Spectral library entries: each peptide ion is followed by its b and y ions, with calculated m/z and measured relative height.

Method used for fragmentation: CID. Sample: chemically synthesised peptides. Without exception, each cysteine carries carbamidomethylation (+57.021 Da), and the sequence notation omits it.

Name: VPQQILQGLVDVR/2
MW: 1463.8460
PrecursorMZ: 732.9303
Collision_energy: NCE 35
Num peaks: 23
274.187 679 y2
325.187 50 b3
389.214 180 y3
450.269 10 y8^2+
453.246 140 b4
488.283 150 y4
566.330 270 b5
601.367 90 y5
634.870 90 y11^2+
658.388 669 y6
679.414 210 b6
683.396 999 y12^2+
786.447 400 y7
807.472 280 b7
864.494 70 b8
899.531 839 y8
977.578 190 b9
1012.615 370 y9
1076.646 190 b10
1140.674 240 y10
1191.673 679 b11
1268.732 110 y11
1290.742 60 b12

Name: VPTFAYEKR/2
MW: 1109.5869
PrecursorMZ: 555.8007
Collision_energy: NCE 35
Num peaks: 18
175.119 30 y1
197.128 20 b2
298.176 20 b3
303.214 190 y2
407.216 20 y6^2+
432.257 30 y3
445.245 20 b4
457.740 150 y7^2+
506.267 999 y8^2+
516.282 30 b5
595.320 110 y4
666.357 160 y5
679.345 10 b6
808.388 110 b7
813.425 130 y6
914.473 190 y7
936.483 30 b8
1011.526 30 y8

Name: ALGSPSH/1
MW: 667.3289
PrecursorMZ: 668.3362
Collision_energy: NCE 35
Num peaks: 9
242.150 10 b3
243.109 60 y2
329.182 50 b4
340.162 999 y3
426.235 40 b5
427.194 110 y4
484.215 300 y5
513.267 120 b6
597.299 70 y6

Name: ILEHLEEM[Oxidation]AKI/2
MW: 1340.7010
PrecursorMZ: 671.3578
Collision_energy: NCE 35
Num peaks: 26
227.175 80 b2
260.197 80 y2
331.234 60 y3
356.218 50 b3
368.681 20 y6^2+
425.223 20 y7^2+
478.269 190 y4
493.277 270 b4
493.752 470 y8^2+
506.244 100 b8^2+
541.763 180 b9^2+
558.274 629 y9^2+
605.810 999 b10^2+
606.361 519 b5
607.312 270 y5
614.816 899 y10^2+
735.404 250 b6
736.355 330 y6
849.439 310 y7
864.446 250 b7
986.498 240 y8
1011.482 260 b8
1082.519 799 b9
1115.540 180 y9
1210.614 20 b10
1228.624 20 y10

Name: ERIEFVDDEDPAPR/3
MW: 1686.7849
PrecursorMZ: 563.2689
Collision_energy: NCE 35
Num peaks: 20
200.121 133 b3^2+
220.634 200 y4^2+
272.172 133 y2
278.148 67 y5^2+
387.711 133 b6^2+
440.262 999 y4
457.696 133 y8^2+
502.738 133 b8^2+
528.278 67 b4
555.289 133 y5
624.773 799 b10^2+
673.299 67 b11^2+
675.346 133 b5
684.331 133 y6
701.828 67 y12^2+
708.818 67 b12^2+
757.344 200 b13^2+
774.414 266 b6
914.385 133 y8
1248.538 67 b10

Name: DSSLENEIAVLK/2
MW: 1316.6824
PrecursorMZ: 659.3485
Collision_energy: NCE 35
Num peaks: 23
203.066 20 b2
260.197 390 y2
290.098 50 b3
359.265 220 y3
403.182 90 b4
430.302 420 y4
458.261 10 y8^2+
514.803 140 y9^2+
532.225 210 b5
543.386 200 y5
558.319 470 y10^2+
601.835 40 y11^2+
646.268 40 b6
672.429 130 y6
775.310 100 b7
786.472 639 y7
888.395 160 b8
915.515 999 y8
959.432 190 b9
1028.599 250 y9
1058.500 589 b10
1115.631 180 y10
1171.584 270 b11

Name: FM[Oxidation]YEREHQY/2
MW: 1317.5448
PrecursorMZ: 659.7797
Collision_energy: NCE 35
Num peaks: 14
295.111 41 b2
310.140 61 y2
447.199 61 y3
505.213 143 b7^2+
512.728 61 y7^2+
569.243 999 b8^2+
586.245 41 y8^2+
587.217 41 b4
732.342 82 y5
743.318 41 b5
861.385 61 y6
872.361 82 b6
1009.420 428 b7
1024.448 184 y7

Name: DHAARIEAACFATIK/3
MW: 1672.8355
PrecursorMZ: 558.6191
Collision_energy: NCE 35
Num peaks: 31
216.644 10 y4^2+
253.093 180 b2
260.197 30 y2
276.138 20 b5^2+
324.130 50 b3
332.680 10 b6^2+
361.245 30 y3
370.194 20 y6^2+
395.167 10 b4
397.201 40 b7^2+
405.713 10 y7^2+
432.282 60 y4
441.231 10 y8^2+
468.238 50 b9^2+
505.752 30 y9^2+
551.268 20 b5
579.350 50 y5
621.788 50 b11^2+
640.345 40 y11^2+
657.306 70 b12^2+
664.353 20 b6
675.864 290 y12^2+
707.830 60 b13^2+
711.382 999 y13^2+
739.381 60 y6
764.372 80 b14^2+
793.395 20 b7
810.418 40 y7
864.432 20 b8
881.455 50 y8
935.469 20 b9

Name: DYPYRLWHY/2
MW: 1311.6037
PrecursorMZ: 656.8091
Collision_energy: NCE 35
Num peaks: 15
279.098 20 b2
319.140 110 y2
497.743 10 b7^2+
505.219 30 y3
517.764 400 y7^2+
566.272 519 b8^2+
599.296 999 y8^2+
618.303 20 y4
695.315 20 b5
774.405 20 y5
808.399 40 b6
937.468 20 y6
994.478 130 b7
1034.521 100 y7
1131.537 10 b8

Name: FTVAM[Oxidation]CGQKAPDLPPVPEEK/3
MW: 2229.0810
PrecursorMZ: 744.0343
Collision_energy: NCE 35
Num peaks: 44
249.123 20 b2
276.155 40 y2
349.690 10 y6^2+
398.216 330 y7^2+
405.198 10 y3
419.229 30 b4
454.758 30 y8^2+
502.251 380 y4
512.271 30 y9^2+
520.239 140 b9^2+
555.757 420 b10^2+
560.798 480 y10^2+
566.264 30 b5
596.316 70 y11^2+
601.319 40 y5
604.284 70 b11^2+
660.364 120 y12^2+
661.797 200 b12^2+
698.372 210 y6
718.339 450 b13^2+
724.393 60 y13^2+
726.295 639 b6
766.865 40 b14^2+
783.316 20 b7
795.425 999 y7
815.392 30 b15^2+
832.919 100 y15^2+
864.926 180 b16^2+
906.437 90 y16^2+
908.509 100 y8
911.375 110 b8
913.452 50 b17^2+
941.956 120 y17^2+
977.974 30 b18^2+
991.490 200 y18^2+
1023.536 80 y9
1039.470 40 b9
1042.014 40 y19^2+
1042.495 80 b19^2+
1110.507 290 b10
1120.589 579 y10
1191.626 30 y11
1322.587 10 b12
1435.671 110 b13

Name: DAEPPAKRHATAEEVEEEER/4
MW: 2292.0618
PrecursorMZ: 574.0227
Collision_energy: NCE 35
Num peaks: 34
175.119 30 y1
187.071 20 b2
281.627 30 y4^2+
304.162 60 y2
316.114 30 b3
346.148 70 y5^2+
395.682 90 y6^2+
433.204 150 y3
458.897 20 b13^3+
460.204 10 y7^2+
501.759 90 b9^2+
510.219 10 b5
528.913 50 y13^3+
534.934 210 b15^3+
537.278 20 b10^2+
560.244 10 y9^2+
562.247 450 y4
595.290 40 y15^3+
620.962 90 b17^3+
623.320 20 b12^2+
646.286 10 y11^2+
659.992 80 y17^3+
663.976 110 b18^3+
687.842 80 b13^2+
691.289 440 y5
703.007 50 y18^3+
706.991 50 b19^3+
709.352 160 b7
752.363 999 b14^2+
790.358 30 y6
792.866 70 y13^2+
801.897 619 b15^2+
866.418 170 b16^2+
930.940 30 b17^2+